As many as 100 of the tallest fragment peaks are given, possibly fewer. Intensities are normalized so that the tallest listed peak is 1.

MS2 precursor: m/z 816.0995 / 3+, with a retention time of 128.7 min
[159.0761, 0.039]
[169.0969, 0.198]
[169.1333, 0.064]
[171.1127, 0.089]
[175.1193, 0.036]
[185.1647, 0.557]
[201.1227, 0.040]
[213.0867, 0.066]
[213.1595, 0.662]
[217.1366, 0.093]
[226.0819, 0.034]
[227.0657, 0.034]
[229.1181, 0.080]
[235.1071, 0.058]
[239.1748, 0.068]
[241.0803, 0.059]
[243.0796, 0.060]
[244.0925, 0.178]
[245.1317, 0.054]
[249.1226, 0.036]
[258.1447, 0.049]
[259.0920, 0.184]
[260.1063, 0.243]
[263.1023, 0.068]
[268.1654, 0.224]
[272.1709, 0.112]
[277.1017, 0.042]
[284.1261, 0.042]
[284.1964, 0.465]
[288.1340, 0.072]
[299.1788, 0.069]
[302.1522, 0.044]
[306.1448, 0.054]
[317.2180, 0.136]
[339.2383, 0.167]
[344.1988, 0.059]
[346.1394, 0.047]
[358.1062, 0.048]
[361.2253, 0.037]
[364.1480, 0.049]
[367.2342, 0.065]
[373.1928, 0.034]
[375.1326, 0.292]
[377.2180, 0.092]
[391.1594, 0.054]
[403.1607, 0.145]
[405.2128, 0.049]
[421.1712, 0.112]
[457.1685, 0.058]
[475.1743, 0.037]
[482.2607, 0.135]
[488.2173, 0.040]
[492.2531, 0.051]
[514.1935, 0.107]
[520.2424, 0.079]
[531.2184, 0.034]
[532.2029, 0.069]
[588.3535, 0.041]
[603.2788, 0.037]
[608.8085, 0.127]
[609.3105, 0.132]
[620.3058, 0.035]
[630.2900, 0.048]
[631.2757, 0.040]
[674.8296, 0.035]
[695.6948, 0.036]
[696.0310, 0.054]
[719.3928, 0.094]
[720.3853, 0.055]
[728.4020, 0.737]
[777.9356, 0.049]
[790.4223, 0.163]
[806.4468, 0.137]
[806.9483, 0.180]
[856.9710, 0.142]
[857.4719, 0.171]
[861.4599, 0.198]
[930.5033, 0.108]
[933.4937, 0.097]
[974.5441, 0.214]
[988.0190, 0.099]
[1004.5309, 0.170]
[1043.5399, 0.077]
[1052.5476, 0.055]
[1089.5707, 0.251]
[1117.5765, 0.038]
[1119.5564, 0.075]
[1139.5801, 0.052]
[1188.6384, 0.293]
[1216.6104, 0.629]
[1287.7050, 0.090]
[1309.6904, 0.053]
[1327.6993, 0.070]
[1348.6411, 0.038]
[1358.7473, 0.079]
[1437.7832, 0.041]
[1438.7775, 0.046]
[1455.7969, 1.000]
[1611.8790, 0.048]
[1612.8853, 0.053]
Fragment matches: 317.2180 y3; 719.3928 y6; 790.4223 y7; 861.4599 y8; 974.5441 y9; 1089.5707 y10; 1188.6384 y11; 1287.7050 y12; 1358.7473 y13; 1455.7969 y14; 728.4020 y14²⁺; 777.9356 y15²⁺; 1611.8790 y16; 806.4468 y16²⁺; 856.9710 y17²⁺; 930.5033 y18²⁺; 988.0190 y19²⁺; 1117.5765 y21²⁺; 213.1595 b2; 344.1988 b3; 1437.7832 y14-H2O; 1438.7775 y14-NH3; 1043.5399 y20-NH3²⁺; 185.1647 a2; 159.0761 int. TG; 169.0969 int. PA; 201.1227 int. DL-CO; 217.1366 int. LM-CO; 229.1181 int. DL; 235.1071 int. DF-CO; 244.0925 int. QD; 245.1317 int. LM; 249.1226 int. FT; 258.1447 int. TGV; 260.1063 int. MQ; 263.1023 int. DF; 268.1654 int. VPA; 288.1340 int. FTG-H2O; 306.1448 int. FTG; 346.1394 int. DFT-H2O; 364.1480 int. DFT; 367.2342 int. VPAV; 373.1928 int. LMQ; 375.1326 int. MQD; 391.1594 int. QDF; 405.2128 int. FTGV; 421.1712 int. DFTG; 482.2607 int. PAVVD; 488.2173 int. LMQD; 806.9483 y16²⁺ iso1; 857.4719 y17²⁺ iso1; 1612.8853 y16 iso1
Candidates, best first:
  VLMQDFTGVPAVVDLAAMRDGIK (prob. 99%)
Modified residues: none
Error: +0.3 ppm
Intensity explained: 65%
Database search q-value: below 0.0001
Protein match: Aconitate hydratase (acnA, Q5LR20)
Protein positions: 92-114
Measured neutral mass: 2445.277 Da
Order not shown by the fragments: V1-L2, M18-D20, G21-K23
Likely co-fragmented peptide: IGLMPDAGGTWFLPR (2+), giving 171.1127 b2; 175.1193 y1; 272.1709 y2; 284.1964 b3; 933.4937 y8; 1004.5309 y9; 1119.5564 y10; 1216.6104 y11

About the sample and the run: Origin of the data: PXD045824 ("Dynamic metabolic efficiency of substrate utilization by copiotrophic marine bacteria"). The study covers Alteromonas macleodii and Ruegeria pomeroyi DSS-3. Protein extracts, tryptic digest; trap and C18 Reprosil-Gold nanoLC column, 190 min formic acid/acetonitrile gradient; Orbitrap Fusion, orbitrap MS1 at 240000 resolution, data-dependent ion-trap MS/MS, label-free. Conditions of this sample: strain: DSS-3; material: cells; medium: acetate. Protease for the digest: trypsin. The peptides were measured on Orbitrap Fusion.